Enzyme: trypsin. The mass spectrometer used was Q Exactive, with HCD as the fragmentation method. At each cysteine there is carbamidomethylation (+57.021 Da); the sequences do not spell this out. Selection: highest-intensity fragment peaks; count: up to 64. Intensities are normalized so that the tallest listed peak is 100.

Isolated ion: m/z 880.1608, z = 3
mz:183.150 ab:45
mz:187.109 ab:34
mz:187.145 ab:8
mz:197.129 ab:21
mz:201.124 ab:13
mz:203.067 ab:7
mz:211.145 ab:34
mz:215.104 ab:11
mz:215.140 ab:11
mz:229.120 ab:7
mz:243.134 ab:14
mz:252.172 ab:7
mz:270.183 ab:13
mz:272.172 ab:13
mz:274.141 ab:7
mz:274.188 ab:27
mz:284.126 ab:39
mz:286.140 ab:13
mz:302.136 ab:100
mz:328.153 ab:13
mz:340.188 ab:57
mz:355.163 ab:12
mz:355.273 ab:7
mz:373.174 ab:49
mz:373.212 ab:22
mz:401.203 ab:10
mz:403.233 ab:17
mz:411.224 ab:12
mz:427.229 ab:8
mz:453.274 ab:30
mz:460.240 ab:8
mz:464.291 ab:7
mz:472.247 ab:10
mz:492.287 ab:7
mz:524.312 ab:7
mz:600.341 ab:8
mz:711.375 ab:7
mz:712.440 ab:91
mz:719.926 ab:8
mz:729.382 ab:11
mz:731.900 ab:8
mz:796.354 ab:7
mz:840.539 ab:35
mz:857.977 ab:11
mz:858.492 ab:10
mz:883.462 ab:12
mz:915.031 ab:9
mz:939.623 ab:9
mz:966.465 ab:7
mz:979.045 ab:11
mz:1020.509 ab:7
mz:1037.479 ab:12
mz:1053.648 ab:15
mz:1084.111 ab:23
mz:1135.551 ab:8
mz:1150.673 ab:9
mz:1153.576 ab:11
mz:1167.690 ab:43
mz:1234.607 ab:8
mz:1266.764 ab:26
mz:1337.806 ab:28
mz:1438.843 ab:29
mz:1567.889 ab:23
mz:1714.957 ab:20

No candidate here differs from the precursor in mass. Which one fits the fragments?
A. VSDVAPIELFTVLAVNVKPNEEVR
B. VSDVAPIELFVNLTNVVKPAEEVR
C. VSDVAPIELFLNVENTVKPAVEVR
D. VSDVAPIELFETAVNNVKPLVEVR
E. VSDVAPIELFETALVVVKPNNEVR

D. Matched b and y fragment ions: 11 for A, 11 for B, 11 for C, 19 for D and 15 for E.

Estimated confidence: 99%
Annotated peaks: 183.150 (int. PI-28), 187.109 (b2), 201.124 (int. VE-28), 203.067 (int. SD), 211.145 (int. PI), 215.104 (int. DV), 215.140 (int. IE-28), 229.120 (int. VE), 243.134 (int. IE), 274.141 (a3), 274.188 (y2), 284.126 (b3-18), 286.140 (int. DVA), 302.136 (b3), 340.188 (int. PIE), 373.174 (int. SDVA), 373.212 (a4), 401.203 (b4), 403.233 (y3), 411.224 (int. APIE), 453.274 (int. PIEL), 472.247 (b5), 600.341 (int. PIELF), 712.440 (y6), 719.926 (y13^2), 729.382 (int. PIELFE), 840.539 (y7), 857.977 (y15^2), 979.045 (y17^2), 1053.648 (y9), 1084.111 (y19^2), 1150.673 (y10-17), 1167.690 (y10), 1266.764 (y11), 1337.806 (y12), 1438.843 (y13), 1567.889 (y14), 1714.957 (y15)